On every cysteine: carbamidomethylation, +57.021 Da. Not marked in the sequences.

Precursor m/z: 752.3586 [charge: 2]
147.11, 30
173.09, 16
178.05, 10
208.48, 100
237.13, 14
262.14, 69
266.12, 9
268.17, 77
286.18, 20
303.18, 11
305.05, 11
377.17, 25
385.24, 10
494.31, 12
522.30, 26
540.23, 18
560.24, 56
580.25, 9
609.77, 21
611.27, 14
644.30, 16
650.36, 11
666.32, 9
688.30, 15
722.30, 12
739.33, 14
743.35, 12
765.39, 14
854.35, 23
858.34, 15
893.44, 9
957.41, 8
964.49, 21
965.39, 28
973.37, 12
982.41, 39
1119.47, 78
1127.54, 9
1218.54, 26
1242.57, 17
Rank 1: ATIVHQDQAYDDK
Confidence in the match: almost certain, 99%
Theoretical neutral mass: 1502.7001 Da; Error: +1.7 ppm; Explained intensity: 78%; Bonds covered: 11 of 12; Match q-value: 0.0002; Protein: Semaphorin-7A (Sema7a, Q9QUR8); Organism: Mus musculus
Fragment annotation: 147.11 = y1, 262.14 = y2, 377.17 = y3, 540.23 = y4, 611.27 = y5, 739.33 = y6, 854.35 = y7, 982.41 = y8, 1119.47 = y9, 560.24 = y9++, 1218.54 = y10, 609.77 = y10++, 666.32 = y11++, 173.09 = b2, 286.18 = b3, 385.24 = b4, 522.30 = b5, 650.36 = b6, 765.39 = b7, 893.44 = b8, 964.49 = b9, 1127.54 = b10, 1242.57 = b11, 722.30 = y6-NH3, 965.39 = y8-NH3, 268.17 = b3-H2O, 494.31 = a5, 743.35 = precursor-H2O++, 237.13 = internal VH, 266.12 = internal HQ

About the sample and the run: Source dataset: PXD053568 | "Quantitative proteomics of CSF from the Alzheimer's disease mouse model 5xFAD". Organism(s): Mus musculus. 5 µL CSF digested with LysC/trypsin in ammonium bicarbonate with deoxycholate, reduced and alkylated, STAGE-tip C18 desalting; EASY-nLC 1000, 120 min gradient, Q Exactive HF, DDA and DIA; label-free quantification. The proteins had been digested by trypsin. Run on Q Exactive HF, fragmented with HCD.